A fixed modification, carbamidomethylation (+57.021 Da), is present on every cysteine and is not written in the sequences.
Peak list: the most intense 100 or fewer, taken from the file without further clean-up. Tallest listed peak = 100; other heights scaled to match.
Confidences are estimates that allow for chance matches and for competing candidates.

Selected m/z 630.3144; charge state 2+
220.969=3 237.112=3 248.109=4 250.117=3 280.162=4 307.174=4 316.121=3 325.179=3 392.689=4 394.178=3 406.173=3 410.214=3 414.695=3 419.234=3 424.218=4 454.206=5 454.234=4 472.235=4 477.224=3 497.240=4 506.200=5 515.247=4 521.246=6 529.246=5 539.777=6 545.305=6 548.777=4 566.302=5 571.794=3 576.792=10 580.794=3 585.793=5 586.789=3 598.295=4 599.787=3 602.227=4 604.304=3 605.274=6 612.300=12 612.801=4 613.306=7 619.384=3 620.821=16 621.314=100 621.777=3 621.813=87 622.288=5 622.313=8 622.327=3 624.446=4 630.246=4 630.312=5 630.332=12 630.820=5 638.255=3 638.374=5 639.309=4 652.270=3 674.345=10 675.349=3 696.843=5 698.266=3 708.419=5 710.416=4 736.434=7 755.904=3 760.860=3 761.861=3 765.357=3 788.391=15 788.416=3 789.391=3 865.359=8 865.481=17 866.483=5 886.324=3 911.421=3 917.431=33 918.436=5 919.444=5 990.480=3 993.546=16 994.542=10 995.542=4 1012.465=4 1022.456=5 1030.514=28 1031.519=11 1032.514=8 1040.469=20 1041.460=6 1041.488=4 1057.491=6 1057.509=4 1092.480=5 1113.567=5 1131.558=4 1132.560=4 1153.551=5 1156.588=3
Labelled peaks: y5 = 545.305; y6 = 674.345; y7 = 788.391; y8 = 917.431; y9 = 1030.514; y10 = 1131.558; b4 = 472.235; b9 = 1057.491; b9++ = 529.246; b10++ = 585.793; y10-H2O = 1113.567; b4-H2O = 454.234; b8-NH3 = 911.421; b9-NH3 = 1040.469; b10-NH3 = 1153.551; b10-H2O++ = 576.792; prec-H2O++ = 621.314; prec++ = 630.312; prec-H2O++ isotope = 621.813; prec-H2O++ 2nd isotope = 622.313; y6 isotope = 675.349; y7 isotope = 789.391; y8 isotope = 918.436; y8 2nd isotope = 919.444; y9 isotope = 1031.519; y9 2nd isotope = 1032.514; y10 isotope = 1132.560
Peptide call: QTLENERGELA
Certainty: 99%
Molecular formula: C51H86N16O21 | Calculated mass: 1258.6153 Da | Mass error: -0.9 ppm | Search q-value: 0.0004 | Protein match: Myosin-9 (MYH9, P35579) | Taxon: Homo sapiens | Order not fixed by the main ion series: R7-E9

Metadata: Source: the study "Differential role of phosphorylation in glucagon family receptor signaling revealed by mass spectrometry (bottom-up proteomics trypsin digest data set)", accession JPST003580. Derived from Homo sapiens. Experimental condition: strain: FreeStyle 293-F; material: cells; treatment: glucagon (1-29); dose: 1 µM; time: 10 min. Enzymatic digestion was performed using trypsin.